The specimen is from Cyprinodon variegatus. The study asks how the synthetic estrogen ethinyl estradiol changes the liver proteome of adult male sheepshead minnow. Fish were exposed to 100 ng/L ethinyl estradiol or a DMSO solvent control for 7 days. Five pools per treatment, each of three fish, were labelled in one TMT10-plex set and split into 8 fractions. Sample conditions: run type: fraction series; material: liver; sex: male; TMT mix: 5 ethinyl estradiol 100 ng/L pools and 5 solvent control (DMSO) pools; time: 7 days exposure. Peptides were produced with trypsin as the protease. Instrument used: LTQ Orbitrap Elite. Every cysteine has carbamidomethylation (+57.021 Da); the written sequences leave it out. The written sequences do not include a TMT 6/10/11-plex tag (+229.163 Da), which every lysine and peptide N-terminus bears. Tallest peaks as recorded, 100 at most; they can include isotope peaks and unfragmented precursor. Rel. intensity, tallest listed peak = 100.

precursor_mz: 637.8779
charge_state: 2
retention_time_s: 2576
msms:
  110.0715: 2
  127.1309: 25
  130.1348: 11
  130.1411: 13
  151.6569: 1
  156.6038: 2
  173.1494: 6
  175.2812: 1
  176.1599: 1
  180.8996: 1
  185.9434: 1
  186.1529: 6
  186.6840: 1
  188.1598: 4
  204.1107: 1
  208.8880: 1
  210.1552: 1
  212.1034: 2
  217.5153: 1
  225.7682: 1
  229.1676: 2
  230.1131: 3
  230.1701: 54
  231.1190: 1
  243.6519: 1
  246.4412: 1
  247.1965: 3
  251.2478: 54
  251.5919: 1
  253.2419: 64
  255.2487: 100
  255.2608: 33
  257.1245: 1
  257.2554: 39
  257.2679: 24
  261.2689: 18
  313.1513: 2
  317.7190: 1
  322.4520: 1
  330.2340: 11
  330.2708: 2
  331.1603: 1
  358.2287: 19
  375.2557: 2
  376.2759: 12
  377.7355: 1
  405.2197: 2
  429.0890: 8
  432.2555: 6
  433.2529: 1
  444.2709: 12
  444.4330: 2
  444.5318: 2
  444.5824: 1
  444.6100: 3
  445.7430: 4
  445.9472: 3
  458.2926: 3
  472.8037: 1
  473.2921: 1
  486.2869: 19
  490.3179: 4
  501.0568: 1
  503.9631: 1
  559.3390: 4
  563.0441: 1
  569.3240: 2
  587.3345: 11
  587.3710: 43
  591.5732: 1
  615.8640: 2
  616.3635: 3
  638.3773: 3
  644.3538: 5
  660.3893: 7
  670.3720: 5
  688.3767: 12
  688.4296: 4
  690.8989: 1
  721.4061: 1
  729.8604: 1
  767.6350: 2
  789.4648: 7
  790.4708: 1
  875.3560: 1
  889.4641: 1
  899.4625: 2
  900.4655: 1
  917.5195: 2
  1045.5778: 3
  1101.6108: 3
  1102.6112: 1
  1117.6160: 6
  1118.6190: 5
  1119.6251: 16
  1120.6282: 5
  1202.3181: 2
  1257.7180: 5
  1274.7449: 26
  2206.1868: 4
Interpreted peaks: 127.1309 reporter ion | 130.1348 reporter ion | 130.1411 reporter ion | 230.1701 tag ion | 313.1513 int TPN | 330.2340 a(1) | 331.1603 int QTT | 358.2287 b(1) | 376.2759 y(1) | 458.2926 a(2) | 473.2921 y(2)-NH3 | 486.2869 b(2) | 490.3179 y(2) | 559.3390 a(3) | 569.3240 b(3)-H2O | 587.3345 b(3) | 587.3710 y(3) | 660.3893 a(4) | 670.3720 b(4)-H2O | 688.3767 b(4) | 789.4648 y(5) | 790.4708 y(5) isotope | 917.5195 y(6) | 1274.7449 parent
Interpretation: QQTTPNK
Certainty: 0.99
Next best: none
Monoisotopic mass: 1273.7396 Da
Bond coverage: 6 of 6
Protein match: Alanine--tRNA ligase (AARS, A0A3Q2FR60)
Observed mass: 1273.741 Da
Order not shown by the fragments: none